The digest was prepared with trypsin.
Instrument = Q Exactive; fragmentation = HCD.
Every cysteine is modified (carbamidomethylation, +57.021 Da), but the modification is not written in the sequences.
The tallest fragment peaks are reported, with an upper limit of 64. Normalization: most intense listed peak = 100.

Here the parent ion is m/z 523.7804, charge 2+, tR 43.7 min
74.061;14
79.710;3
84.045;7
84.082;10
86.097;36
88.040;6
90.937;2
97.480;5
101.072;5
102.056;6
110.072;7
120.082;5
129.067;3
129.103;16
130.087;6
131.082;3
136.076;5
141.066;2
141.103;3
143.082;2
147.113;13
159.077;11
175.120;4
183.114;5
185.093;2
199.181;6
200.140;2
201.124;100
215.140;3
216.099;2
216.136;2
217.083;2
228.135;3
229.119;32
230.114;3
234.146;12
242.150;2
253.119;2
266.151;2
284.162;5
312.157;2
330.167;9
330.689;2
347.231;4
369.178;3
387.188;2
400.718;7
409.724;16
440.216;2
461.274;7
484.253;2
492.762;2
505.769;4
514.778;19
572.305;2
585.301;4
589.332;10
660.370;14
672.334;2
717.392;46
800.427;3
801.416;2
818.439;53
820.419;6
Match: DLTGAQNLSK
Estimated confidence: almost certain, 99%
Lower-ranked matches: nothing close
Formula: C43H75N13O17
Calculated mass: 1045.5404 Da
Mass error: +5.6 ppm
Bond coverage: 8 of 9
Precursor neutral mass: 1045.546 Da
Residues the ladder does not order: D1-L2
Ion assignments: {"74.061": "T immonium", "84.045": "Q-NH3 immonium", "84.082": "K-NH3 immonium", "86.097": "L/I immonium", "88.040": "a1", "101.072": "Q immonium", "129.067": "internal GA", "129.103": "y1-H2O", "130.087": "y1-NH3", "131.082": "internal TG-CO", "141.066": "internal TG-H2O", "147.113": "y1", "159.077": "internal TG", "200.140": "internal NL-CO", "201.124": "a2", "215.140": "internal LT", "216.136": "y2-H2O", "228.135": "internal NL", "229.119": "b2", "230.114": "internal TGA", "234.146": "y2", "312.157": "b3-H2O", "330.167": "b3", "330.689": "y6^2+", "347.231": "y3", "369.178": "b4-H2O", "387.188": "b4", "400.718": "y8-H2O^2+", "409.724": "y8^2+", "440.216": "b5-H2O", "461.274": "y4", "514.778": "p-H2O^2+", "572.305": "y5-NH3", "589.332": "y5", "660.370": "y6", "717.392": "y7", "800.427": "y8-H2O", "801.416": "y8-NH3", "818.439": "y8"}